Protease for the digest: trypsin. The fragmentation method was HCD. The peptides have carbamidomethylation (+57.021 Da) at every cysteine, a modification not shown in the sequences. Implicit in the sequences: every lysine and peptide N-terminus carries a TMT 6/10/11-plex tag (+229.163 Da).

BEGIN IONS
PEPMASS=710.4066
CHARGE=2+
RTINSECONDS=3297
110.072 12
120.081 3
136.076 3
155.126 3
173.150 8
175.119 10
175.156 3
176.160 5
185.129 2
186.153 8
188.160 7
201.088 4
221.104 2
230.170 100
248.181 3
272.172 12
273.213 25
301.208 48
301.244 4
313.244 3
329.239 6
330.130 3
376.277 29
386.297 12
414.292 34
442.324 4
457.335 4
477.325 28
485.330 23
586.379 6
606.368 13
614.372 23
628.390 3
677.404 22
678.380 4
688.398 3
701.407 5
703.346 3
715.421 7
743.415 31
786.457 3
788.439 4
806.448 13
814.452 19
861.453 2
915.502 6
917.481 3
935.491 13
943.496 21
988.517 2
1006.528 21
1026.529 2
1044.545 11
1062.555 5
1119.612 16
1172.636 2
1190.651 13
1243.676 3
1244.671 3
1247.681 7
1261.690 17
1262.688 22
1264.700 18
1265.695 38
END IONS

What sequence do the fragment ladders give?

The precursor ion (m/z 710.4066, charge 2+) has a neutral mass of 1418.799 Da.

We read the y series from the C-terminus, starting from water plus a proton (19.018):
y1 376.277: +357.259 = K(+229.16)
y2 477.325: +101.048 = T
y3 606.368: +129.043 = E
y4 677.404: +71.036 = A
y5 806.448: +129.044 = E
y6 935.491: +129.043 = E
y7 1006.528: +71.037 = A
y8 1119.612: +113.084 = L/I
Taking the last y ion from MH+ leaves 300.19 = A with the terminal +229.16

b series, N-terminal end first, starting from the mass of a proton (1.007):
b1 301.208: +300.201 = A with the terminal +229.16
b2 414.292: +113.084 = L/I
b3 485.330: +71.038 = A
b4 614.372: +129.042 = E
b5 743.415: +129.043 = E
b6 814.452: +71.037 = A
b7 943.496: +129.044 = E
b8 1044.545: +101.049 = T
Gap from the last b ion to MH+ - H2O: 357.25 = K(+229.16)

The spectrum matches ALAEEAETK, whose calculated mass is 1418.802 Da. The masses do not tell L from I, so that choice is not read from the ladders.

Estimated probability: 0.99
Labelled peaks: cleaved tag at 230.17; b1+ at 301.21; b2+ at 414.29; b5+ at 743.42; y1+ at 376.28; y2+ at 477.33; a1+ at 273.21; b3+ at 485.33; b4+ at 614.37; y4+ at 677.40; y7+ at 1006.53; b7+ at 943.50; b6+ at 814.45; y8+ at 1119.61; y6+ at 935.49; y5+ at 806.45; y3+ at 606.37; a2+ at 386.30; b8+ at 1044.55; a5+ at 715.42; a7+ at 915.50; a4+ at 586.38; prec-H2O++ at 701.41; y5-H2O+ at 788.44; internal-AE at 201.09; a3+ at 457.34; y6-H2O+ at 917.48; a6+ at 786.46; internal-AEE at 330.13; y7-H2O+ at 988.52; b8-H2O+ at 1026.53; internal-LA at 185.13